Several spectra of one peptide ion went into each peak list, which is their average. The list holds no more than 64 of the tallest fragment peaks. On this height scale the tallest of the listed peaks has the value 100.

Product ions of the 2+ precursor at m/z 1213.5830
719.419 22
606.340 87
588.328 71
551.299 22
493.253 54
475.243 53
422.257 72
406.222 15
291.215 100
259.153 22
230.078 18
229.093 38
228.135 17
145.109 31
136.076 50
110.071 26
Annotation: cleaved tag 145.109, b_1 259.153, y_1 291.215, b_2 406.222, y_2 422.257, b_3-H2O 475.243, b_3 493.253, y_3 551.299, b_4-H2O 588.328, b_4 606.340, b_5 719.419
Best match: [iTRAQ4plex]-NFSLIS[Phospho]NSMTSNELLEMK[iTRAQ4plex] [very low] or [iTRAQ4plex]-NFSLISNSMTS[Phospho]NELLEMK[iTRAQ4plex] [very low] or [iTRAQ4plex]-NFSLISNS[Phospho]MTSNELLEMK[iTRAQ4plex] [very low] or [iTRAQ4plex]-NFSLISNSMT[Phospho]SNELLEMK[iTRAQ4plex] [very low]
Same sequence; the site is what is uncertain.
Species: Plasmodium falciparum

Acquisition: Material from Plasmodium falciparum was analysed. Method used for fragmentation: HCD.